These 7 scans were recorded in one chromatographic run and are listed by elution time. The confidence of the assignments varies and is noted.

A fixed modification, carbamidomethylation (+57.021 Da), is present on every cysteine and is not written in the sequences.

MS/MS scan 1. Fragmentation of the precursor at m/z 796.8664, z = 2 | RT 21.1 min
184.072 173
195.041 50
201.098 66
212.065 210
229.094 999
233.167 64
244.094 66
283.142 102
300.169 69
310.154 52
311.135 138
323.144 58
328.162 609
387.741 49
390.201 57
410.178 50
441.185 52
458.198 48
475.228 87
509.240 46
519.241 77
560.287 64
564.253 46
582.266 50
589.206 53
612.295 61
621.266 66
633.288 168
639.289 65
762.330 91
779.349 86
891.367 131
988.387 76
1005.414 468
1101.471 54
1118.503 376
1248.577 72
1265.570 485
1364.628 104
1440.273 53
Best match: NNVFINEENENEK
Posterior probability: 99%
Not ruled out: none
Molecular formula: C66H101N19O27
Mass error: +4.3 ppm
Share of listed intensity explained: 78%
Cleavages seen: 9 of 12
Annotation:
390.201 → y3
519.241 → y4
633.288 → y5
762.330 → y6
891.367 → y7
1005.414 → y8
1118.503 → y9
1265.570 → y10
1364.628 → y11
229.094 → b2
328.162 → b3
475.228 → b4
988.387 → y8-NH3
1101.471 → y9-NH3
212.065 → b2-NH3
310.154 → b3-H2O
311.135 → b3-NH3
458.198 → b4-NH3
201.098 → a2
300.169 → a3
244.094 → internal NE

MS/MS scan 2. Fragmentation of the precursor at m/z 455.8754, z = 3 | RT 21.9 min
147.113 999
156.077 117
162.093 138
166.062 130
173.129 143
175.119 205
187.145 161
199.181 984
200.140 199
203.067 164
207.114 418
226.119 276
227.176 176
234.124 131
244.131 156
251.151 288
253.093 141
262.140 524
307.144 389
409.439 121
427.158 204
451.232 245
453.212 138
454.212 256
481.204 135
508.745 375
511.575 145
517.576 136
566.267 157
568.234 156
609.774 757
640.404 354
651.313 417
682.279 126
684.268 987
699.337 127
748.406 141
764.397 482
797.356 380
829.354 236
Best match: FSDDHLNFQDK
Posterior probability: 99%
Not ruled out: none
Molecular formula: C60H84N16O21
Mass error: +3.4 ppm
Share of listed intensity explained: 46%
Cleavages seen: 9 of 10
Annotation:
147.113 → y1
262.140 → y2
651.313 → y5
764.397 → y6
451.232 → y7++
508.745 → y8++
566.267 → y9++
609.774 → y10++
829.354 → b7
244.131 → y2-H2O
207.114 → a2
203.067 → internal SD
251.151 → internal HL
253.093 → internal DH
481.204 → internal DDHL

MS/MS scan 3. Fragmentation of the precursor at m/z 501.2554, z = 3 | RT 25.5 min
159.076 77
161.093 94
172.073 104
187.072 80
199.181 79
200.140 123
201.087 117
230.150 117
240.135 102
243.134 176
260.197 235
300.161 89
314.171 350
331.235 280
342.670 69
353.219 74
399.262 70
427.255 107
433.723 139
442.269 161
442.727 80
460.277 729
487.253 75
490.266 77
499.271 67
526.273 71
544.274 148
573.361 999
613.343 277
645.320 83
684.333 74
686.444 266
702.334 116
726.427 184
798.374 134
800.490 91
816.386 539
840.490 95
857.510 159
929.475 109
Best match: TSMNDNLISTHLR
Posterior probability: 60%
Not ruled out: none of these (prob. 40%)
Annotation:
613.343 → y5
726.427 → y6
526.273 → y9-NH3++
161.093 → a2
Probable co-eluting peptide: TKGEAGTGNIIEAIK (3+, m/z 501.28): b2 230.150, y2 260.197, y3 331.235, y4 460.277, b5 487.253, b6 544.274, y5 573.361, b7 645.320, y6 686.444, y7 800.490, b9 816.386, y8 857.510, b10 929.475

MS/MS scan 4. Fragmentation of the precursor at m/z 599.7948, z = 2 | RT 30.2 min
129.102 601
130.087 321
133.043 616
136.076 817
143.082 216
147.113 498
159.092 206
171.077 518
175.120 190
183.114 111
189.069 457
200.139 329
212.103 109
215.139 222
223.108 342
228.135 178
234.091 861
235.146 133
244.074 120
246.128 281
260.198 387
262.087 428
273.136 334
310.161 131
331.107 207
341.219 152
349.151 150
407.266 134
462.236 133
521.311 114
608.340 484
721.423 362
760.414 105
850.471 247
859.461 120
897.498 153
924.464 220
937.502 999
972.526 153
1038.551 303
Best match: CTSELSNFLK
Posterior probability: 99%
Not ruled out: none
Molecular formula: C51H83N13O18S
Mass error: +4.2 ppm
Share of listed intensity explained: 56%
Cleavages seen: 9 of 9
Annotation:
147.113 → y1
260.198 → y2
407.266 → y3
521.311 → y4
608.340 → y5
721.423 → y6
850.471 → y7
937.502 → y8
1038.551 → y9
262.087 → b2
129.102 → y1-H2O
130.087 → y1-NH3
244.074 → b2-H2O
331.107 → b3-H2O
133.043 → a1
234.091 → a2
349.151 → internal SNF
462.236 → internal LSNF

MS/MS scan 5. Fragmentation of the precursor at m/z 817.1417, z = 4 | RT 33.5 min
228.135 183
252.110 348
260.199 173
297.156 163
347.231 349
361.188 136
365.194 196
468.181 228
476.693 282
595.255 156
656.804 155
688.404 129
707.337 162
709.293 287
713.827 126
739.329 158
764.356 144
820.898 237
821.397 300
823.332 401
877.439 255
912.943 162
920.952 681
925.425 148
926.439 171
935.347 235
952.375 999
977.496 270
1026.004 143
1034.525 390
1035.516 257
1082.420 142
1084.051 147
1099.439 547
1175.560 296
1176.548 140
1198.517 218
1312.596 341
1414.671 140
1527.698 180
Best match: NHIDDNNEFVNLSILNTHDQEDNNISIK
Posterior probability: 99%
Not ruled out: none
Molecular formula: C137H213N41O52
Mass error: +2.9 ppm
Share of listed intensity explained: 86%
Cleavages seen: 19 of 27
Annotation:
260.199 → y2
347.231 → y3
688.404 → y6
1175.560 → y10
1312.596 → y11
656.804 → y11++
707.337 → y12++
1527.698 → y13
764.356 → y13++
820.898 → y14++
877.439 → y15++
920.952 → y16++
977.496 → y17++
1034.525 → y18++
1084.051 → y19++
252.110 → b2
365.194 → b3
595.255 → b5
709.293 → b6
823.332 → b7
952.375 → b8
476.693 → b8++
1099.439 → b9
1198.517 → b10
1026.004 → y18-NH3++
935.347 → b8-NH3
468.181 → b8-NH3++
1082.420 → b9-NH3
228.135 → internal NL
361.188 → internal FVN
821.397 → y14++ M+1

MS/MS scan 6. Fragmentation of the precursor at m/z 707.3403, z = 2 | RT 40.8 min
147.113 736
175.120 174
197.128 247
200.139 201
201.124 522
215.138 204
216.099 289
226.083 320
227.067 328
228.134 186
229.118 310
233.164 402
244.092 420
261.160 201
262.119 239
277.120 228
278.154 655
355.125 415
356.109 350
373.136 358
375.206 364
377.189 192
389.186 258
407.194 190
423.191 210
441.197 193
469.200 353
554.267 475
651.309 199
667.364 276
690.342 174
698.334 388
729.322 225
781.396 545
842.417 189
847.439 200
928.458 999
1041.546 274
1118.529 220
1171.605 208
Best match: QDEIFNIFEMK
Posterior probability: 99%
Not ruled out: none
Molecular formula: C64H96N14O20S
Mass error: +1.0 ppm
Share of listed intensity explained: 76%
Cleavages seen: 8 of 10
Annotation:
147.113 → y1
278.154 → y2
407.194 → y3
554.267 → y4
781.396 → y6
928.458 → y7
1041.546 → y8
244.092 → b2
373.136 → b3
389.186 → y3-H2O
226.083 → b2-H2O
227.067 → b2-NH3
355.125 → b3-H2O
356.109 → b3-NH3
469.200 → b4-NH3
729.322 → b6-H2O
842.417 → b7-H2O
1118.529 → b9-H2O
216.099 → a2
698.334 → parent-H2O++
200.139 → internal NI-CO
228.134 → internal NI
233.164 → internal IF-CO
261.160 → internal IF
262.119 → internal FN
277.120 → internal FE
375.206 → internal IFN

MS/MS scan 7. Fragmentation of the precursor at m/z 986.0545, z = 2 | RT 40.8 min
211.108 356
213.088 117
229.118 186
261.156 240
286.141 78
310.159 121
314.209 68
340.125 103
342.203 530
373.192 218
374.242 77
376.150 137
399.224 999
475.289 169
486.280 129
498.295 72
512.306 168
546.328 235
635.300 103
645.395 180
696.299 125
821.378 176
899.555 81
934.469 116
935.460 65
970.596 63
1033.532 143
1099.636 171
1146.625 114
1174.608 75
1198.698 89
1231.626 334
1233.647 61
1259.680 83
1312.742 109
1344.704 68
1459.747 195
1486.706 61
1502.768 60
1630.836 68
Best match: VAPDYLNVEAGVGEALILK
Posterior probability: 90%
Not ruled out: none
Molecular formula: C90H147N21O28
Mass error: +11.2 ppm
Share of listed intensity explained: 8%
Cleavages seen: 5 of 18
Annotation:
899.555 → y9
970.596 → y10
1099.636 → y11
1198.698 → y12
1312.742 → y13
Probable co-eluting peptide: QNNLNELIVLWSGNTEK (2+, m/z 986.51): y6 635.300, y7 821.378, y8 934.469, y9 1033.532

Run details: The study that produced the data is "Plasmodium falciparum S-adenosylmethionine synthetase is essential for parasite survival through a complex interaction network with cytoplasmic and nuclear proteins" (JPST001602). Enzyme: trypsin. Precursors were fragmented using HCD.